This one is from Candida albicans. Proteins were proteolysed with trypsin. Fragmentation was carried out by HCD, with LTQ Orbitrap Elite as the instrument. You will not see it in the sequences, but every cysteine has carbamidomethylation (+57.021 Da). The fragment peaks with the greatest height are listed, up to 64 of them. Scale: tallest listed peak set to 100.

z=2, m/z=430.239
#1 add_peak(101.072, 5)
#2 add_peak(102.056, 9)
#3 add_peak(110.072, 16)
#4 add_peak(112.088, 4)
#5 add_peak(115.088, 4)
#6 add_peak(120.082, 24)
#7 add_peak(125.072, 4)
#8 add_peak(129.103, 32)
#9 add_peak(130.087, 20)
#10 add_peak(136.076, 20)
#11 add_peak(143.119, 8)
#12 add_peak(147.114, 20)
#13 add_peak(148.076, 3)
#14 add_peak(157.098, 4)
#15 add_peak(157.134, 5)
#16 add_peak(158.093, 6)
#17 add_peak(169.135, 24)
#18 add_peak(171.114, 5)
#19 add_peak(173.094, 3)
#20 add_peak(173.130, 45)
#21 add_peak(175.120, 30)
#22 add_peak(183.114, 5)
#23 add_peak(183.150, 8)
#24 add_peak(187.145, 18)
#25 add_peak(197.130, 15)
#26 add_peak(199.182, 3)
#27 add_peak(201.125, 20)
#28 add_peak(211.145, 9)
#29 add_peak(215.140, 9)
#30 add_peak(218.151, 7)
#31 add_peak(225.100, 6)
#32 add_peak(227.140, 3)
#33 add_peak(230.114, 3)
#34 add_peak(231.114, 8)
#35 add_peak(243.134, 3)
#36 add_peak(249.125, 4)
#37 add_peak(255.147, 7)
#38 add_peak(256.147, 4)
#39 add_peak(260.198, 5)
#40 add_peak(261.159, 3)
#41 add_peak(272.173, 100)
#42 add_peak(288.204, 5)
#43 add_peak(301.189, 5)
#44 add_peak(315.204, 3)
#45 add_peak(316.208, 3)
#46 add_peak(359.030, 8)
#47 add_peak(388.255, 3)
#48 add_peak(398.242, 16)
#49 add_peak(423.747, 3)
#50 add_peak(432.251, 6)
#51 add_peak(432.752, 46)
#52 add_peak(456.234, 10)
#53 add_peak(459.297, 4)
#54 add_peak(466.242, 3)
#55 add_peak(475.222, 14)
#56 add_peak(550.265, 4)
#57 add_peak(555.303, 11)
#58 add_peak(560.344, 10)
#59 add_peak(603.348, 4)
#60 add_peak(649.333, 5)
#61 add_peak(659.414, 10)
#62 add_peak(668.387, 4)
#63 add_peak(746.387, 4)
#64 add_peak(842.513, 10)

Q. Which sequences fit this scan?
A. LPVYDPR (0.99)

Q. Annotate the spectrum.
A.
| m/z | ion |
|---|---|
| 112.088 | Imm-R-NH3 |
| 136.076 | Imm-Y |
| 158.093 | y1-NH3 |
| 175.120 | y1 |
| 183.150 | a2 |
| 211.145 | b2 |
| 255.147 | y2-NH3 |
| 272.173 | y2 |
| 475.222 | internal PVYD |
| 550.265 | y4 |
| 649.333 | y5 |
| 746.387 | y6 |
Likely co-fragmented peptide: SLVTAGLAK [z=2] - y1 147.114, b2 201.125, y2 218.151, y4 388.255, y5 459.297, y6 560.344, y7 659.414